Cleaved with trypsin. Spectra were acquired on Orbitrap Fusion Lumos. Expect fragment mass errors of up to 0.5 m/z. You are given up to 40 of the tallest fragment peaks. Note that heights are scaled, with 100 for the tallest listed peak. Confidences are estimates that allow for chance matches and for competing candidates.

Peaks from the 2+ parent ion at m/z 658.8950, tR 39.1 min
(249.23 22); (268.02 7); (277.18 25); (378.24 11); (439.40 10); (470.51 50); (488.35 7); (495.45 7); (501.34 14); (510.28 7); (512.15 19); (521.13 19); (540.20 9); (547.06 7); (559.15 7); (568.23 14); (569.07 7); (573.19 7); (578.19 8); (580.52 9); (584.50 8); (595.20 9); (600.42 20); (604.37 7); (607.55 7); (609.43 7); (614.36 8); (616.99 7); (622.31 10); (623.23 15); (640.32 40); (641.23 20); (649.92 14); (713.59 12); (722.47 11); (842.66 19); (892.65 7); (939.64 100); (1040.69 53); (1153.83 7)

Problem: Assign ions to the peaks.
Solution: 939.64 [y9+] | 1040.69 [y10+] | 470.51 [y9++] | 277.18 [b2+] | 249.23 [a2+] | 600.42 [y6+] | 521.13 [y10++] | 842.66 [y8+] | 501.34 [y5+] | 649.92 [parent-H2O++] | 713.59 [y7+] | 378.24 [b3+] | 1153.83 [y11+] | 604.37 [b5+]

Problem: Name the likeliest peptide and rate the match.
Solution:
1. YLTPELVLGIAK (prob. 0.99)

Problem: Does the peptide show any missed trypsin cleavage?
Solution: No missed cleavages.

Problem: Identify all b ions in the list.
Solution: b2, b3 and b5.

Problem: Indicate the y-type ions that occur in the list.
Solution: y5, y6, y7, y8, y9, y10 and y11.

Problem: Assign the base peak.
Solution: m/z 939.64 corresponds to y9+, i.e. the last 9 residues (PELVLGIAK), charge 1+.